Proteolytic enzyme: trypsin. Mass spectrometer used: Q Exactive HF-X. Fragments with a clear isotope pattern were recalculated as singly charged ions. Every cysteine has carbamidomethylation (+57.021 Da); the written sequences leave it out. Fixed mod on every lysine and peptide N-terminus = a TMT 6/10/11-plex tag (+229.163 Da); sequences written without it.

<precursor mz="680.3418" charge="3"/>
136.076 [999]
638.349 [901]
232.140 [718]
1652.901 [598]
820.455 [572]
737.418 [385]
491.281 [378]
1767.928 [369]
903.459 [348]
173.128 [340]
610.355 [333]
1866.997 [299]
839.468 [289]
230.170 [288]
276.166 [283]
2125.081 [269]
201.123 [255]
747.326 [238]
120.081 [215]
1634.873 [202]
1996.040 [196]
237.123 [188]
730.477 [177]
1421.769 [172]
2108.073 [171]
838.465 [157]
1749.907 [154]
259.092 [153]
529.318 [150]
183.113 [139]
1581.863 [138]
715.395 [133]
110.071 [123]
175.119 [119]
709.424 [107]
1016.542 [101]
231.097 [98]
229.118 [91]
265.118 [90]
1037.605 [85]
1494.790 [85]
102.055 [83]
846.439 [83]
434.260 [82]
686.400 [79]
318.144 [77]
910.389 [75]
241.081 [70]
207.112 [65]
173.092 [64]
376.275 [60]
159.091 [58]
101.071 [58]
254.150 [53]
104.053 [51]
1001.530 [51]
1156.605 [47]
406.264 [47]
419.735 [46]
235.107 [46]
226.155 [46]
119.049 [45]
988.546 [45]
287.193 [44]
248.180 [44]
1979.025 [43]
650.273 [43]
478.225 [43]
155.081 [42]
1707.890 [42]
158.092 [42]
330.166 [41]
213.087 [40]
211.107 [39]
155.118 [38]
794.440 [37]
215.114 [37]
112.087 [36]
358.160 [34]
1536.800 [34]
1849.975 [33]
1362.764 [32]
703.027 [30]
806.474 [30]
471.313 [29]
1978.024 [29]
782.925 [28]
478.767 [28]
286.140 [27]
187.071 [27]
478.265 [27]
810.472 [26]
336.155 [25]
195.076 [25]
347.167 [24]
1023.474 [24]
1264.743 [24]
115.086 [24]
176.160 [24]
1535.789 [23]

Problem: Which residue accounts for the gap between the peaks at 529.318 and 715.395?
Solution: Gap: 186.077 | Match: tryptophan (W) | Residue mass: 186.079

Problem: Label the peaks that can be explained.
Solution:
- 102.055: Imm-E
- 104.053: Imm-M
- 112.087: Imm-R-NH3
- 136.076: Imm-Y
- 158.092: y1-NH3
- 159.091: Imm-W
- 175.119: y1
- 230.170: tag ion
- 276.166: y2
- 287.193: b1
- 318.144: internal YPG
- 478.225: y4
- 529.318: b3
- 650.273: y6
- 715.395: b4
- 747.326: y7
- 846.439: b5
- 903.459: b6
- 910.389: y8
- 988.546: a7
- 1016.542: b7
- 1023.474: y9

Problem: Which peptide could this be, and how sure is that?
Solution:
  GLEWMGIIYPGDSDTR - confident

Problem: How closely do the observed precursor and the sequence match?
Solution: Compared with the calculated m/z (680.3417), the error amounts to +0.1 ppm.